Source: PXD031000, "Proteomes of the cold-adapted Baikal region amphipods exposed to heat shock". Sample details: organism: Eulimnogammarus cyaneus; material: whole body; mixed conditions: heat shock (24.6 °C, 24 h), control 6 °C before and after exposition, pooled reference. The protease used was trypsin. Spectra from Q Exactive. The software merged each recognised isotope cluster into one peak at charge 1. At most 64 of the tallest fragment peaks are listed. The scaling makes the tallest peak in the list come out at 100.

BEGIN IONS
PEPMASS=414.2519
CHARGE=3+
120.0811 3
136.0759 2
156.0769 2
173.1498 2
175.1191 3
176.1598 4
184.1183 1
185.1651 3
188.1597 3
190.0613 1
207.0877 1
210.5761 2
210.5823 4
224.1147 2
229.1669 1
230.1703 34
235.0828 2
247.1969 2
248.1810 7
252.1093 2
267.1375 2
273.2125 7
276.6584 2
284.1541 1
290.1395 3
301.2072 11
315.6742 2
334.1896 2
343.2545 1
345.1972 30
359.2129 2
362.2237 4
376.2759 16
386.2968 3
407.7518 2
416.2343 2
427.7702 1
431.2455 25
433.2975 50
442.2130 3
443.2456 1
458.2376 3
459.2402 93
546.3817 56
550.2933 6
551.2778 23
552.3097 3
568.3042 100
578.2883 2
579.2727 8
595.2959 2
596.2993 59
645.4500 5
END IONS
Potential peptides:
#1 [+229.1629]-DNHVLGK[+229.1629], 99%
Modified residues: a TMT 6/10/11-plex tag on the N-terminus and a TMT 6/10/11-plex tag on K7
Formula: C49[13C]8H95N13[15N]2O15
Mass error: -0.2 ppm
Explained intensity: 80%
Bond coverage: 6 of 6
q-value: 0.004
Precursor neutral mass: 1239.734 Da
Order taken from the database: none
Assignments: int(NH-CO) = 224.1147 | intact tag = 230.1703 | int(NH) = 252.1093 | b3-NH3^2+ = 290.1395 | b1 = 345.1972 | y1 = 376.2759 | a2 = 431.2455 | y2 = 433.2975 | b2-NH3 = 442.2130 | b2 = 459.2402 | y3 = 546.3817 | a3 = 568.3042 | b3-H2O = 578.2883 | b3-NH3 = 579.2727 | b3 = 596.2993 | y4 = 645.4500